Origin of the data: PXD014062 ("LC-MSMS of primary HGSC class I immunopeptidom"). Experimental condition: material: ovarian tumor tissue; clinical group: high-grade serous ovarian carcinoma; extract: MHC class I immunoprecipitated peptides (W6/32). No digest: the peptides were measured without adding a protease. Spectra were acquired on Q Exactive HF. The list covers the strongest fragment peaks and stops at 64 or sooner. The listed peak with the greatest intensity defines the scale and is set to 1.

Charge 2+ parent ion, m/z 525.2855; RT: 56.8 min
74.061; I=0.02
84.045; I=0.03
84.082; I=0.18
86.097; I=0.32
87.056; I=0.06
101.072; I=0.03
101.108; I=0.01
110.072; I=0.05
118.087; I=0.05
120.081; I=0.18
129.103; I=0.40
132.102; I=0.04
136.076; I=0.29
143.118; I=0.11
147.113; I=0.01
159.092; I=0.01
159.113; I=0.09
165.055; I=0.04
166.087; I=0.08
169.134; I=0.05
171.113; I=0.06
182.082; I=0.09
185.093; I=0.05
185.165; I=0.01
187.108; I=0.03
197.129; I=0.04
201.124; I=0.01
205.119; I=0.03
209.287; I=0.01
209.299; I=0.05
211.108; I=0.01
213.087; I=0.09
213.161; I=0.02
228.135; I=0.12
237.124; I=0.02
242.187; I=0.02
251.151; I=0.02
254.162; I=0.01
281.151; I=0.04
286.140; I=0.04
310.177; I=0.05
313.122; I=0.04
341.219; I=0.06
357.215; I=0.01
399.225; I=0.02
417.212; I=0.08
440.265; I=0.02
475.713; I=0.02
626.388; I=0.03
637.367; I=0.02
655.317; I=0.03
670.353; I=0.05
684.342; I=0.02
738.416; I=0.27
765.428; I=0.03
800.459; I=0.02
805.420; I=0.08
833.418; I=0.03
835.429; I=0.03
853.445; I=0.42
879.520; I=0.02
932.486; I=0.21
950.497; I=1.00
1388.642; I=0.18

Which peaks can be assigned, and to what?
* 118.087 = y1
* 281.151 = y2
* 637.367 = y5
* 738.416 = y6
* 853.445 = y7
* 950.497 = y8
* 197.129 = b2
* 932.486 = b8
* 835.429 = y7-H2O
* 169.134 = a2
* 185.093 = internal PD-CO
* 213.087 = internal PD
* 670.353 = internal PDTSRI
* 74.061 = imm. T
* 86.097 = imm. L/I
* 136.076 = imm. Y

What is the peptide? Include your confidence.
{"VPDTSRIYV": "confident, 99%"}

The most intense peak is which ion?
That peak, m/z 950.497, is y8: the last 8 residues (PDTSRIYV), charge 1+.

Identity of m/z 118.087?
m/z: 118.087 | Ion: y1 | Description: the last residue (V), charge 1+

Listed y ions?
y1, y2, y5, y6, y7 and y8.

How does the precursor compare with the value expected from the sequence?
The calculated value is m/z 525.2849, and the resulting error is +1.1 ppm.